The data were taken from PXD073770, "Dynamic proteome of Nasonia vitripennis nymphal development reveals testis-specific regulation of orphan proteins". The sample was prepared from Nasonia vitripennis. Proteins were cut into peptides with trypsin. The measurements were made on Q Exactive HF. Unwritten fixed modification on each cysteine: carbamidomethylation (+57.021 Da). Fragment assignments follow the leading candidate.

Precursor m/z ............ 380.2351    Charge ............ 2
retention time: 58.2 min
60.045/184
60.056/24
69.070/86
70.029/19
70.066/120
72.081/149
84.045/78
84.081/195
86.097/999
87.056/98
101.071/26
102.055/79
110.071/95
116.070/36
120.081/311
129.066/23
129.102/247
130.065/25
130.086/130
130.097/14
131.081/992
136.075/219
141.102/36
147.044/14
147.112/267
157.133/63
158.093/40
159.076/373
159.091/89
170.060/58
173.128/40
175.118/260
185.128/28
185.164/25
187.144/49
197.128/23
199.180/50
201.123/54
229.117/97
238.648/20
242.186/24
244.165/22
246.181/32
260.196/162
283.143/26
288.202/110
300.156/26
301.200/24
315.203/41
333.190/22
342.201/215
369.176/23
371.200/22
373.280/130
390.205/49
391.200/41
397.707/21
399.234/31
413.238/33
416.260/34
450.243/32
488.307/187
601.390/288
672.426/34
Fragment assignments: 147.11 -> y1 | 260.20 -> y2 | 373.28 -> y3 | 488.31 -> y4 | 601.39 -> y5 | 301.20 -> y5++ | 672.43 -> y6 | 159.08 -> b2 | 129.10 -> y1-H2O | 130.09 -> y1-NH3 | 242.19 -> y2-H2O | 369.18 -> b4-H2O | 60.05 -> a1 | 131.08 -> a2 | 244.17 -> a3 | 157.13 -> int AL-CO | 185.13 -> int AL | 201.12 -> int LD-CO | 229.12 -> int LD | 300.16 -> int ALD | 342.20 -> int LDL | 413.24 -> int ALDL | 84.08 -> immonium K-NH3 | 86.10 -> immonium L/I
Match: SALDLLK
P(correct): 50%
Alternative assignments: SAIDLLK 50%